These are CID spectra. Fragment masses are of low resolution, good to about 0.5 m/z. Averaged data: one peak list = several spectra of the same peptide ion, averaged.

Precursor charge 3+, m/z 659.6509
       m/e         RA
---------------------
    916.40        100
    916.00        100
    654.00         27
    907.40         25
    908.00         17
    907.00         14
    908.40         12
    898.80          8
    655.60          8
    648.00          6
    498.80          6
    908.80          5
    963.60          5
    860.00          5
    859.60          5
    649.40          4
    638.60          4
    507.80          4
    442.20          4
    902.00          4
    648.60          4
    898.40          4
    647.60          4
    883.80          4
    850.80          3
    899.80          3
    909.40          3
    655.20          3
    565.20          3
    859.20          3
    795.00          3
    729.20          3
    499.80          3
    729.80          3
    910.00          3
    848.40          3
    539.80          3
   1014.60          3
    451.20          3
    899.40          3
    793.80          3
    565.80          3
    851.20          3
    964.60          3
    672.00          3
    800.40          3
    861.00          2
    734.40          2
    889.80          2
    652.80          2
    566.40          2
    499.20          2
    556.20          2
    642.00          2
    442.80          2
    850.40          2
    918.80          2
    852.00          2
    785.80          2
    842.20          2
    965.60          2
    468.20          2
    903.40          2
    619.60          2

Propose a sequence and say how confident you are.
HPSYNSNTLDNDVM(ox)LIK
ID confidence: 0.99

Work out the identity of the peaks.
734.40 y6, 848.40 y7, 963.60 y8, 800.40 b7, 1014.60 b9, 916.40 b16 2+, 907.00 b16-H2O 2+, 654.00 p-H2O 3+, 964.60 y8 iso1

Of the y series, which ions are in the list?
y6, y7 and y8.

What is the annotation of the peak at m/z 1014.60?
m/z 1014.60, ion b9, the first 9 residues (HPSYNSNTL), charge 1+.